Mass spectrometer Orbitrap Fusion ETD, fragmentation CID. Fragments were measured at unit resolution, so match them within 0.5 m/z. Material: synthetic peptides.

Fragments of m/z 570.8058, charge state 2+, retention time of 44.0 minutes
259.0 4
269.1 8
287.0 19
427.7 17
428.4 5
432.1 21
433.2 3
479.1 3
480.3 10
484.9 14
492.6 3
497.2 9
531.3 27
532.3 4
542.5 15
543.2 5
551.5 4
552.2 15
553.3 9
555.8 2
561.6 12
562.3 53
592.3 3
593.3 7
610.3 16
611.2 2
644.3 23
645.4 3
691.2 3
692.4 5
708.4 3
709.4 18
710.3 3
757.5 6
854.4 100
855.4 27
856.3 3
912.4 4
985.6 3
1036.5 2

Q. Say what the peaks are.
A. 854.4 (y7+), 531.3 (y4+), 644.3 (y5+), 432.1 (y3+), 287.0 (b3+), 709.4 (b7+), 427.7 (y7++), 610.3 (b6+), 484.9 (y8++), 561.6 (precursor-H2O++), 497.2 (b5+), 593.3 (b6-NH3+), 757.5 (y6+), 692.4 (b7-NH3+), 259.0 (a3+), 532.3 (y4+ isotope), 645.4 (y5+ isotope), 433.2 (y3+ isotope), 710.3 (b7+ isotope), 479.1 (b5-H2O+), 592.3 (b6-H2O+), 985.6 (b9+), 611.2 (b6+ isotope)

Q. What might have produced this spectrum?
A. DGNPIIVYLH
How sure: near certain, 99%
Not ruled out: n/a

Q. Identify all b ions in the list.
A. b3, b5, b6, b7 and b9.

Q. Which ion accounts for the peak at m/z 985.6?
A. At m/z 985.6 the ion is b9+, which denotes the first 9 residues (DGNPIIVYL), charge 1+.

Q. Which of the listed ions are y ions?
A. y3, y4, y5, y6, y7 and y8.